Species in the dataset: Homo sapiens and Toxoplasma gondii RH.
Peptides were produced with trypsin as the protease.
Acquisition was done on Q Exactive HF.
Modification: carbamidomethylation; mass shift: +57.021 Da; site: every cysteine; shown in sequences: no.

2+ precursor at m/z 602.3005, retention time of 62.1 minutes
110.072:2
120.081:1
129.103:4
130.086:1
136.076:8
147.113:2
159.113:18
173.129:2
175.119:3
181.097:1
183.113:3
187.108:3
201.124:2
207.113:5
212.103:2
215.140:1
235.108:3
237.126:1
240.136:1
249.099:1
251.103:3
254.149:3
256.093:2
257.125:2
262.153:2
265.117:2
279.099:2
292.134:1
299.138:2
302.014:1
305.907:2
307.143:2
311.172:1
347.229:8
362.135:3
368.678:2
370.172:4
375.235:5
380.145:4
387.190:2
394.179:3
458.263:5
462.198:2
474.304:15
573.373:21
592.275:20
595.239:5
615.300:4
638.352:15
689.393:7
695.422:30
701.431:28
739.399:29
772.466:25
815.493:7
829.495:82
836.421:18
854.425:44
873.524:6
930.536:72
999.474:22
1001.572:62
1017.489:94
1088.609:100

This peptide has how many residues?
Residue count: 10.

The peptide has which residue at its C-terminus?
K, that is, lysine.

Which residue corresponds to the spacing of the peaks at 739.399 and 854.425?
Here the gap is 115.026, a match for aspartate (D) with its residue mass of 115.027.

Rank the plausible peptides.
1. SVYDTYQSLK (firm, 99%)

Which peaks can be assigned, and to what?
147.11 y1
347.23 y3
638.35 y5
739.40 y6
854.43 y7
1017.49 y8
187.11 b2
129.10 y1-H2O
130.09 y1-NH3
458.26 y4-NH3
836.42 y7-H2O
999.47 y8-H2O
159.11 a2
362.14 int YDT-H2O
380.15 int YDT
136.08 imm Y
Probable second peptide in the scan: ISATGAQVVLSR, charge 2, m/z 601.35; its peaks: y1 175.12, b2 201.12, y2 262.15, y3 375.24, y4 474.30, y5 573.37, y6 701.43, y7 772.47, y9 930.54, y10 1001.57, y11 1088.61